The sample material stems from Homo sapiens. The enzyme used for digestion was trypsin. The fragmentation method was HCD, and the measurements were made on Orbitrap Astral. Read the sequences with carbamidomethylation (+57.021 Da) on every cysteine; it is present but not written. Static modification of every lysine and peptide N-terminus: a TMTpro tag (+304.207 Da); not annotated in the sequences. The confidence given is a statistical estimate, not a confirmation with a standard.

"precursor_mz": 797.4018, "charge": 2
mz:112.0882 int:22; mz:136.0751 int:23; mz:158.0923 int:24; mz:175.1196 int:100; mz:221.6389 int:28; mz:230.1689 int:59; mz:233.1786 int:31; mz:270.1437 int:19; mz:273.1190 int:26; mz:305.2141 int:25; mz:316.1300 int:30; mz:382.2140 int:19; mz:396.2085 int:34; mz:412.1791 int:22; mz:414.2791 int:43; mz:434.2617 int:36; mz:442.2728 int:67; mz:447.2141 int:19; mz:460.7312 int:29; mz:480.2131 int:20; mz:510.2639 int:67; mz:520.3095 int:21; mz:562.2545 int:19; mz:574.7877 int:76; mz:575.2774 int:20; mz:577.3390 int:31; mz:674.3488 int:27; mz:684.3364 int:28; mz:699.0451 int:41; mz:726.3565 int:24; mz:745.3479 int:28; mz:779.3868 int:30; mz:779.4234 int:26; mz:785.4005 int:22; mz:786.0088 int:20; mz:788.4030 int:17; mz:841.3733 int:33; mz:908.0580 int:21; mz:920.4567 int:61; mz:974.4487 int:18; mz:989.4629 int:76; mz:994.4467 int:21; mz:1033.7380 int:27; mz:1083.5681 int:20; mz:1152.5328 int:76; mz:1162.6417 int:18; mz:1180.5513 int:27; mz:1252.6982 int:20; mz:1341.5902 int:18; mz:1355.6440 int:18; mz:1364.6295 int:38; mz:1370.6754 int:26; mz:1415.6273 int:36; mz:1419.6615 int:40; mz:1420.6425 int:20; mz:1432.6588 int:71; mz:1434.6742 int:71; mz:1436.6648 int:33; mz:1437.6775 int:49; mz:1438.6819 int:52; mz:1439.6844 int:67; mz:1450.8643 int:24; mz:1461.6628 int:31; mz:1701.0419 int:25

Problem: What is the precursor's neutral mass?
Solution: A neutral mass of 1592.789 Da follows from (m/z − 1.00728) × 2.

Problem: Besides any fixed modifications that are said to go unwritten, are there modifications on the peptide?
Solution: No modifications to list.

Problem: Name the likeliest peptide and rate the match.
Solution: HYWEVEVGDR - 99%

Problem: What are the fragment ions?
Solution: 175.1196: y1, 575.2774: y5, 674.3488: y6, 989.4629: y8, 1152.5328: y9, 442.2728: b1, 920.4567: b4, 510.2639: b5 2+, 574.7877: b6 2+, 1419.6615: b9, 158.0923: y1-NH3, 273.1190: y2-NH3, 414.2791: a1, 577.3390: a2, 788.4030: precursor-H2O 2+, 112.0882: R-NH3 immonium, 136.0751: Y immonium, 305.2141: intact tag

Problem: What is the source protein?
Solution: E3 ubiquitin-protein ligase TRIM68 (TRIM68, Q6AZZ1), residues 358 to 367 (shared; other genes: 4).

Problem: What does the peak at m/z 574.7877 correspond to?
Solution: m/z: 574.7877 | Ion: b6 2+ | Description: the first 6 residues (HYWEVE), charge 2+

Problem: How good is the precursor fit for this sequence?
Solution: Referenced to the computed m/z of 797.4027, the error is -1.1 ppm.

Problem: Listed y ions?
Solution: y1, y5, y6, y8 and y9.